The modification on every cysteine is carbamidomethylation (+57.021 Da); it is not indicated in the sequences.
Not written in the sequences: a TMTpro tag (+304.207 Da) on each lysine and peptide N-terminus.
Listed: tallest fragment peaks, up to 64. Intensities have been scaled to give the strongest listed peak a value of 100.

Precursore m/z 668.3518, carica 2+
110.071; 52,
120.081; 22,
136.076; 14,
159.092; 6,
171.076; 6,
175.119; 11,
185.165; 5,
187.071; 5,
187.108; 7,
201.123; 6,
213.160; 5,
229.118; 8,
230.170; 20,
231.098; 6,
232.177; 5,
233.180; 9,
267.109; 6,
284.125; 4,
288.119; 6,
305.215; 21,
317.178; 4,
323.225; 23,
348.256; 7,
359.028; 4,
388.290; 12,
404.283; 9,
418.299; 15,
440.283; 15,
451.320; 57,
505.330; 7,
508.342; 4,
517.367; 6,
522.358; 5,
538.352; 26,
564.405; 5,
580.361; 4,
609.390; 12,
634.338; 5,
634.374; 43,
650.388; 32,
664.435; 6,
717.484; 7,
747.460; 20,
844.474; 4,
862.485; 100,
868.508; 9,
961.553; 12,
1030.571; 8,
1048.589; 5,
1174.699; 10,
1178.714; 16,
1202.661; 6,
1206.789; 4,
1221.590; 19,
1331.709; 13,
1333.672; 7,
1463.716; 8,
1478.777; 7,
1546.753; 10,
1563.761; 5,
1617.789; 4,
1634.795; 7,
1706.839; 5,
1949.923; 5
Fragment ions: y3 +DGP (288.12), b2 +SI (505.33), b3 +E (634.37), b4 +L (747.46), b5 +D (862.49), b6 +V (961.55), b7 +S (1048.59), b5-H2O (844.47), b7-H2O (1030.57), intact tag (305.22)
Peptide: SIELDVSDGP
Match confidence: very strong, 98%
Runners-up: nothing close
Calculated monoisotopic mass: 1334.6890 Da
Cleavages seen: 6 of 9
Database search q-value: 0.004
Organism: Rattus norvegicus
Observed mass: 1334.689 Da

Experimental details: The biological material was derived from Rattus norvegicus. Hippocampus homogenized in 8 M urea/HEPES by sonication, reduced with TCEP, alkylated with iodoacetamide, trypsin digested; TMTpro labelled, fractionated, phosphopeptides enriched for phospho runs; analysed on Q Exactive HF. Sample details: material: hippocampus; time: young adult (8 weeks old at start); tmt mix: ethanol gavage and water gavage rats; fraction: 22. The proteins underwent trypsin digestion. Tandem mass spectra were obtained on Q Exactive HF.